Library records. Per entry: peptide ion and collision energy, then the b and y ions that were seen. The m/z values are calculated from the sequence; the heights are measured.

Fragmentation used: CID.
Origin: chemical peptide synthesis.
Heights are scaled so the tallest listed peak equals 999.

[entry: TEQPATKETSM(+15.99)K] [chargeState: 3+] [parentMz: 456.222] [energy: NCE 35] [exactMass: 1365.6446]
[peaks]
147.113 7 [y1] | 191.094 1 [y3 2+] | 231.098 287 [b2] | 241.618 2 [y4 2+] | 294.148 3 [y2] |
306.139 14 [y5 2+] | 359.156 68 [b3] | 370.186 28 [y6 2+] | 378.698 88 [b7 2+] | 381.180 30 [y3] |
420.710 58 [y7 2+] | 443.219 67 [b8 2+] | 456.209 14 [b4] | 456.229 14 [y8 2+] | 482.228 33 [y4] |
504.755 677 [y9 2+] | 527.246 20 [b5] | 537.259 44 [b10 2+] | 568.784 999 [y10 2+] | 610.777 8 [b11 2+] |
611.271 44 [y5] | 628.294 6 [b6] | 633.306 172 [y11 2+] | 739.365 7 [y6] | 756.389 7 [b7] |
840.413 2 [y7] | 885.431 3 [b8] | 911.450 5 [y8] | 1008.503 6 [y9] | 1073.511 2 [b10]
$$$$

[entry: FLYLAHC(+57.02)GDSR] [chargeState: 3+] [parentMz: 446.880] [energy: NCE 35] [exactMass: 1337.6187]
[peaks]
175.119 6 [y1] | 217.603 1 [y4 2+] | 261.160 106 [b2] | 262.151 67 [y2] | 297.619 3 [y5 2+] |
366.148 13 [y6 2+] | 373.205 5 [b6 2+] | 377.178 1 [y3] | 401.667 58 [y7 2+] | 424.223 21 [b3] |
434.199 8 [y4] | 453.221 1 [b7 2+] | 458.209 47 [y8 2+] | 537.307 7 [b4] | 539.740 999 [y9 2+] |
594.230 8 [y5] | 596.282 53 [y10 2+] | 608.344 3 [b5] | 731.289 2 [y6] | 745.403 4 [b6] |
802.326 1 [y7]
$$$$

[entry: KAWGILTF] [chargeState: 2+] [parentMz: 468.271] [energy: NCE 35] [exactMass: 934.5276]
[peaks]
166.086 226 [y1] | 200.139 24 [b2] | 222.124 1 [b4 2+] | 267.134 286 [y2] | 335.208 5 [b6 2+] |
380.218 657 [y3] | 385.732 224 [b7 2+] | 386.219 224 [b3] | 443.240 13 [b4] | 493.302 9 [y4] |
550.324 67 [y5] | 556.324 999 [b5] | 669.408 411 [b6] | 736.403 62 [y6] | 770.456 587 [b7] |
807.440 2 [y7]
$$$$

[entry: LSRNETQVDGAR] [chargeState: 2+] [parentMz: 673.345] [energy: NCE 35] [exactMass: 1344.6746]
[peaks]
201.123 2 [b2] | 246.156 4 [y2] | 303.178 763 [y3] | 323.169 9 [y6 2+] | 351.182 4 [b6 2+] |
357.224 49 [b3] | 415.212 6 [b7 2+] | 418.204 59 [y4] | 438.215 5 [y8 2+] | 464.746 2 [b8 2+] |
471.267 35 [b4] | 495.236 5 [y9 2+] | 517.273 35 [y5] | 522.259 6 [b9 2+] | 573.286 57 [y10 2+] |
586.289 12 [b11 2+] | 600.310 142 [b5] | 616.803 26 [y11 2+] | 645.331 47 [y6] | 701.358 15 [b6] |
746.379 169 [y7] | 829.416 55 [b7] | 875.422 40 [y8] | 928.485 63 [b8] | 989.465 110 [y9] |
1043.512 999 [b9] | 1100.533 9 [b10] | 1145.566 4 [y10] | 1171.570 57 [b11]
$$$$

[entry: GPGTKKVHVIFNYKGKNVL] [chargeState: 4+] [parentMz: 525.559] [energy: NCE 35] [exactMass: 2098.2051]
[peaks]
155.081 20 [b2] | 190.452 1 [b6 3+] | 212.103 20 [b3] | 220.146 7 [y6 3+] | 221.126 2 [b5 2+] |
223.475 5 [b7 3+] | 231.170 43 [y2] | 237.158 34 [y4 2+] | 269.161 18 [b8 3+] | 285.174 22 [b6 2+] |
302.184 3 [b9 3+] | 313.151 37 [b4] | 329.716 40 [y6 2+] | 334.708 24 [b7 2+] | 339.878 21 [b10 3+] |
345.213 61 [y3] | 361.538 12 [y9 3+] | 399.233 117 [y10 3+] | 403.238 302 [b8 2+] | 411.248 76 [y7 2+] |
432.255 54 [y11 3+] | 441.246 54 [b5] | 452.772 234 [b9 2+] | 468.269 378 [y8 2+] | 473.308 104 [y4] |
477.942 270 [y12 3+] | 530.330 102 [y5] | 541.803 119 [y9 2+] | 542.975 63 [b15 3+] | 569.341 107 [b6] |
582.848 202 [b11 2+] | 585.674 242 [b16 3+] | 596.361 234 [y15 3+] | 598.345 251 [y10 2+] | 623.688 432 [b17 3+] |
630.044 343 [y16 3+] | 639.870 519 [b12 2+] | 647.880 412 [y11 2+] | 649.051 999 [y17 3+] | 656.711 829 [b18 3+] |
658.425 256 [y6] | 668.409 100 [b7] | 681.402 85 [y18 3+] | 716.409 117 [y12 2+] | 721.401 600 [b13 2+] |
765.943 66 [y13 2+] | 785.449 27 [b14 2+] | 805.468 74 [b8] | 813.959 13 [b15 2+] | 821.488 40 [y7] |
829.991 43 [y14 2+] | 878.007 31 [b16 2+] | 904.536 17 [b9] | 935.531 34 [y8] | 944.562 3 [y16 2+] |
973.073 1 [y17 2+] | 984.562 1 [b18 2+] | 1017.620 10 [b10] | 1082.599 22 [y9] | 1164.689 8 [b11] |
1195.683 8 [y10] | 1278.732 1 [b12] | 1294.752 1 [y11]
$$$$

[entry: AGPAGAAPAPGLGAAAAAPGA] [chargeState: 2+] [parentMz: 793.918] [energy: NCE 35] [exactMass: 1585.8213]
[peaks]
226.119 8 [b3] | 244.129 211 [y3] | 297.156 27 [b4] | 315.166 112 [y4] | 354.177 12 [b5] |
386.203 37 [y5] | 425.214 94 [b6] | 457.241 33 [y6] | 496.251 174 [b7] | 528.278 31 [y7] |
593.304 71 [b8] | 599.315 35 [y8] | 656.336 73 [y9] | 664.341 233 [b9] | 761.394 259 [b10] |
769.420 130 [y10] | 818.416 22 [b11] | 826.442 30 [y11] | 923.495 260 [y12] | 931.500 76 [b12] |
988.521 36 [b13] | 994.532 75 [y13] | 1059.558 45 [b14] | 1091.584 245 [y14] | 1130.595 64 [b15] |
1162.621 121 [y15] | 1201.632 84 [b16] | 1233.659 20 [y16] | 1272.670 296 [b17] | 1290.680 21 [y17] |
1343.707 999 [b18] | 1361.717 11 [y18] | 1440.759 7 [b19] | 1458.770 33 [y19]
$$$$

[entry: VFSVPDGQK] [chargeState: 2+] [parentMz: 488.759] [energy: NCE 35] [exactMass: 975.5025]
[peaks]
147.113 5 [y1] | 247.144 305 [b2] | 272.640 20 [y5 2+] | 275.171 1 [y2] | 332.193 19 [y3] |
334.176 58 [b3] | 365.690 4 [y7 2+] | 433.245 76 [b4] | 439.224 42 [y8 2+] | 447.220 5 [y4] |
530.297 1 [b5] | 544.273 467 [y5] | 643.341 76 [y6] | 645.324 8 [b6] | 702.346 1 [b7] |
730.373 999 [y7] | 830.404 10 [b8] | 877.441 31 [y8]
$$$$

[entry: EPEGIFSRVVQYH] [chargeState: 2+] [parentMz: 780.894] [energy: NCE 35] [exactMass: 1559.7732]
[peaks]
227.103 11 [b2] | 319.140 507 [y2] | 356.145 9 [b3] | 401.222 13 [y6 2+] | 413.167 12 [b4] |
444.738 7 [y7 2+] | 447.199 240 [y3] | 508.264 173 [b9 2+] | 518.272 32 [y8 2+] | 526.251 73 [b5] |
546.267 216 [y4] | 557.798 35 [b10 2+] | 574.814 31 [y9 2+] | 603.325 576 [y10 2+] | 621.828 102 [b11 2+] |
645.336 131 [y5] | 667.846 187 [y11 2+] | 673.319 58 [b6] | 703.359 211 [b12 2+] | 716.373 999 [y12 2+] |
760.351 40 [b7] | 801.437 94 [y6] | 888.469 294 [y7] | 916.452 87 [b8] | 1015.521 177 [b9] |
1035.537 572 [y8] | 1114.589 606 [b10] | 1148.621 38 [y9] | 1205.643 130 [y10] | 1242.648 597 [b11] |
1334.685 37 [y11] | 1405.711 793 [b12] | 1431.738 1 [y12]
$$$$

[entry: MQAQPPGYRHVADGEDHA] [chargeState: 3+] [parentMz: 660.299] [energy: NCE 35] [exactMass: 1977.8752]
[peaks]
227.114 46 [y2] | 236.095 2 [y4 2+] | 260.106 130 [b2] | 322.120 3 [y6 2+] | 331.143 82 [b3] |
342.141 21 [y3] | 407.172 5 [y8 2+] | 459.202 126 [b4] | 471.183 33 [y4] | 475.702 18 [y9 2+] |
515.250 32 [b9 2+] | 528.205 184 [y5] | 553.752 50 [y10 2+] | 556.255 66 [b5] | 633.314 155 [b11 2+] |
635.284 24 [y11 2+] | 643.232 500 [y6] | 653.308 32 [b6] | 663.795 3 [y12 2+] | 668.833 8 [b12 2+] |
710.329 4 [b7] | 712.321 43 [y13 2+] | 714.269 30 [y7] | 726.346 37 [b13 2+] | 754.857 5 [b14 2+] |
760.847 999 [y14 2+] | 813.337 16 [y8] | 819.378 31 [b15 2+] | 824.877 72 [y15 2+] | 860.395 719 [y16 2+] |
873.392 10 [b8] | 924.425 27 [y17 2+] | 945.421 7 [b17 2+] | 950.396 8 [y9] | 1029.493 8 [b9] |
1106.497 14 [y10] | 1166.552 3 [b10]
$$$$

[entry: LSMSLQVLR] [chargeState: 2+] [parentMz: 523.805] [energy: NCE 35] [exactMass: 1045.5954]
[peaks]
175.119 80 [y1] | 201.123 126 [b2] | 258.169 1 [y4 2+] | 288.203 178 [y2] | 332.164 17 [b3] |
358.227 3 [y6 2+] | 387.271 181 [y3] | 419.196 78 [b4] | 423.747 461 [y7 2+] | 467.263 53 [y8 2+] |
515.330 999 [y4] | 532.280 53 [b5] | 628.414 254 [y5] | 660.339 64 [b6] | 715.446 492 [y6] |
759.407 73 [b7] | 846.487 516 [y7] | 872.491 94 [b8] | 933.519 126 [y8]
$$$$